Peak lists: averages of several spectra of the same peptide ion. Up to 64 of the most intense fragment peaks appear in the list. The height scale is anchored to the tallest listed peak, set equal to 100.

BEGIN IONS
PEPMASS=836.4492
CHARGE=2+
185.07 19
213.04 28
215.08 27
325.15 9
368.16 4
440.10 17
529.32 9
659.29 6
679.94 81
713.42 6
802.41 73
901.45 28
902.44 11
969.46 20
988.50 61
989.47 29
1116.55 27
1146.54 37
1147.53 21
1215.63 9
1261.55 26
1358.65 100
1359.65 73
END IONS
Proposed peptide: ITVPDSASVTVADLQR
Posterior probability: 90%
Modifications: none; Monoisotopic mass: 1670.8839 Da; Backbone bonds with an ion: 7 of 15; Stretches of unproven order: I1-T2, S6-A7, T10-R16
Fragment ions: {"y13": 1358.65, "y13(2+)": 679.94, "y7": 802.41, "y13 M+1": 1359.65, "y9": 988.50, "y11": 1146.54, "y9 M+1": 989.47, "y8": 901.45, "b2": 215.08, "y12": 1261.55, "y11 M+1": 1147.53, "y8 M+1": 902.44}

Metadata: The sample material stems from Zea mays. Spectra were acquired by HCD fragmentation. Fragment m/z values are accurate only to about 0.5.